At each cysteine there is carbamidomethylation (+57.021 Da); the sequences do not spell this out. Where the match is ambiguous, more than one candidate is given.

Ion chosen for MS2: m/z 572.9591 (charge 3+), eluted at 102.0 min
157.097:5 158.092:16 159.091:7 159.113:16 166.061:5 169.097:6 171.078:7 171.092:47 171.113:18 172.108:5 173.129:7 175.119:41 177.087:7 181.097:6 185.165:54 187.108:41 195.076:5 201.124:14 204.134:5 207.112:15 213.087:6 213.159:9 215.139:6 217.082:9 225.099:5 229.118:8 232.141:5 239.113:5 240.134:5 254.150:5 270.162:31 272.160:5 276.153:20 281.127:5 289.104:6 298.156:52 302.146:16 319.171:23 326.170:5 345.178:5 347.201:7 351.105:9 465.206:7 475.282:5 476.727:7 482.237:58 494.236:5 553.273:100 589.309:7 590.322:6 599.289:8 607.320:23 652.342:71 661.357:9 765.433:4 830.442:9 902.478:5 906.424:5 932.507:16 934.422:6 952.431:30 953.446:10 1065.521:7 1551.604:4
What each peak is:
y1 175.119
y2 232.141
y3 319.171
y4 482.237
y5 553.273
y6 652.342
y7 765.433
b1 157.097
b4 494.236
b5 607.320
b8 952.431
b8(2+) 476.727
b9 1065.521
y1-17 158.092
y3-17 302.146
y4-17 465.206
b5-18 589.309
b8-18 934.422
int VA 171.113
int IV-28 185.165
int DI-28 201.124
int IV 213.159
int TD 217.082
int DI 229.118
Match: (fo)-KHEAIETDIVAYSGR - very likely, 85%
Modified residues: formylation on the N-terminus; Molecular formula: C74H117N21O26; Calculated mass: 1715.8479 Da; Explained intensity: 56%; Precursor neutral mass: 1715.855 Da; Residues the ladder does not order: H2-A4, E6-D8

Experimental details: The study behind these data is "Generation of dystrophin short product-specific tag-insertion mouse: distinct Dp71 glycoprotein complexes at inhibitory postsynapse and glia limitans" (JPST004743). The sample was sourced from Mus musculus. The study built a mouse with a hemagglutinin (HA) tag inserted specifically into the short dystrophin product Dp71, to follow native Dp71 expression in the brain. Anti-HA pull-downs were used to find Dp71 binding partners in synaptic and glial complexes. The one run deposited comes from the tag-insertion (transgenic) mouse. Protease: trypsin. Measured on Q Exactive (HCD).